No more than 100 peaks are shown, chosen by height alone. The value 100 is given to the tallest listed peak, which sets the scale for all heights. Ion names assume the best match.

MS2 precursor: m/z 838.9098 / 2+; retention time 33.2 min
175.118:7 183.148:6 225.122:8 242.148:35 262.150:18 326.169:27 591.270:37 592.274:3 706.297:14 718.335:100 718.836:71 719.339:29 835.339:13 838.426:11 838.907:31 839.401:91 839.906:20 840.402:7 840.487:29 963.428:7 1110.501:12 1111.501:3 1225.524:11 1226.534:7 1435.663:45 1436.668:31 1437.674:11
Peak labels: 175.118 y1+, 262.150 y2+, 591.270 y5+, 706.297 y6+, 835.339 y7+, 963.428 y8+, 1110.501 y9+, 1225.524 y10+, 1435.663 y12+, 718.335 y12++, 242.148 b2+, 225.122 b2-NH3+, 838.907 prec++, 326.169 internal PLD, 592.274 y5+ 13C, 718.836 y12++ 13C, 719.339 y12++ 13C2, 1111.501 y9+ 13C, 1226.534 y10+ 13C, 1436.668 y12+ 13C, 1437.674 y12+ 13C2
Candidates:
- LQPLDFKEN(deam)AEQ(deam)SR [99%]
Error: -0.2 ppm
Intensity explained: 76%
Neutral mass: 1675.805 Da

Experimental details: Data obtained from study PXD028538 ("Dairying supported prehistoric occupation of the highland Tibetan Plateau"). Paleoproteomic study of ancient dental calculus from 40 individuals at archaeological sites across the interior Tibetan Plateau, spanning the late Neolithic to the Imperial period, to trace the onset of dairy consumption. Individuals were grouped by whether they came from arable or non-arable (high-altitude steppe) regions. Extraction blanks and ancient sheep bone positive controls were processed with each of five extraction batches. Recorded for this sample: extract: SP3 protein extraction, tryptic peptides. Proteins were cut into peptides with trypsin. The instrument used was Q Exactive.